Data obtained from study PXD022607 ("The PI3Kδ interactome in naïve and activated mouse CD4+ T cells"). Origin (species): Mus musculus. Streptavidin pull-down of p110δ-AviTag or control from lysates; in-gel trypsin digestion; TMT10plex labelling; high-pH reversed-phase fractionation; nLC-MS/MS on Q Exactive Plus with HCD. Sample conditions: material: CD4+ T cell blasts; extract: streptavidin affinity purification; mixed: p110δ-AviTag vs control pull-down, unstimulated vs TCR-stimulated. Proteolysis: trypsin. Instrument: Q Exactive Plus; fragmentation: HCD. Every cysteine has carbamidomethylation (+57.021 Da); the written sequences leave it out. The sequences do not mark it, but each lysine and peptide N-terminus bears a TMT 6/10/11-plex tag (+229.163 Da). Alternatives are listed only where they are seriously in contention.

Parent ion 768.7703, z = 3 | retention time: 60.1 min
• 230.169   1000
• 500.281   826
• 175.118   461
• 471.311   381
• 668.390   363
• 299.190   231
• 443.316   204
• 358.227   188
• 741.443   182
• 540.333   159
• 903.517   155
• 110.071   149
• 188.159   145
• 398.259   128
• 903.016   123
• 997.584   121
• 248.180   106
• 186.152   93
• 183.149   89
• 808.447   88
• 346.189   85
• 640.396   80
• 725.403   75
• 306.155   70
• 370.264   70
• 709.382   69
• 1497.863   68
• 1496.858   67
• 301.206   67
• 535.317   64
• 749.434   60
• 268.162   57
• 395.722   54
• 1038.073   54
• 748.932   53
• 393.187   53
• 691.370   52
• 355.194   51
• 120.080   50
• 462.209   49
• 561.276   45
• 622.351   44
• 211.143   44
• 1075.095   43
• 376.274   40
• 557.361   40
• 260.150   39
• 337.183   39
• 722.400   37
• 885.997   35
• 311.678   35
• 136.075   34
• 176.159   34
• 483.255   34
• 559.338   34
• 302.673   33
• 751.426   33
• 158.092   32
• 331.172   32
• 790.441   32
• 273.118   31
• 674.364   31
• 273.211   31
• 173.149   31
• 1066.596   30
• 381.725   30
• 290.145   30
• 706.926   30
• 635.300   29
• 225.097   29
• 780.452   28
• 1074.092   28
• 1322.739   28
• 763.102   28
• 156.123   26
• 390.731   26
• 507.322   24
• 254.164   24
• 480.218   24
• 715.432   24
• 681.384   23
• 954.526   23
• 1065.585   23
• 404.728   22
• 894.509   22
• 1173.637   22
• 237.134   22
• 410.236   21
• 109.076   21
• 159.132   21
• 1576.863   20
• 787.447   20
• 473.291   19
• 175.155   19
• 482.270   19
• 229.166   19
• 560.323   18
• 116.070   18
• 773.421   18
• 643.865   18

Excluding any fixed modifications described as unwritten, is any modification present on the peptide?
Yes, it carries dehydration on S1.

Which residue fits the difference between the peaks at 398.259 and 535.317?
The residue mass of histidine (H) is 137.059, which matches the gap of 137.058.

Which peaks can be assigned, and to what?
y1 = 175.118, y2 = 290.145, y4 = 500.281, y8 = 1173.637, y9(2+) = 643.865, y11 = 1496.858, y11(2+) = 748.932, b1 = 299.190, b2 = 398.259, b3 = 535.317, b3(2+) = 268.162, b4 = 622.351, b4(2+) = 311.678, b5 = 709.382, b5(2+) = 355.194, b6 = 808.447, b6(2+) = 404.728, b13(2+) = 903.016, y1-17 = 158.092, y2-17 = 273.118, y4-18 = 482.270, y4-17 = 483.255, b4-18(2+) = 302.673, b5-18 = 691.370, b5-18(2+) = 346.189, b6-18 = 790.441, b6-18(2+) = 395.722, b13-17(2+) = 894.509, a2 = 370.264, a3 = 507.322, a5 = 681.384, a6 = 780.452, precursor-17(3+) = 763.102, internal NSK = 559.338, internal SKD = 560.323, internal NSKD = 674.364, H immonium = 110.071, tag ion = 230.169, y11(2+) M+1 = 749.434, b13(2+) M+1 = 903.517, y11 M+1 = 1497.863

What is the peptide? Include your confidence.
S(-18.01)VHSSVPLLNSKDPIDR (90%)

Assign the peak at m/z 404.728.
mz=404.728; ion=b6(2+); description=the first 6 residues (SVHSSV), charge 2+

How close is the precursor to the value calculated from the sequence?
Theoretical m/z = 768.7741, thus error = -4.9 ppm.

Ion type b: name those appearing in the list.
b1, b2, b3, b4, b5, b6 and b13.

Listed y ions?
y1, y2, y4, y8, y9 and y11.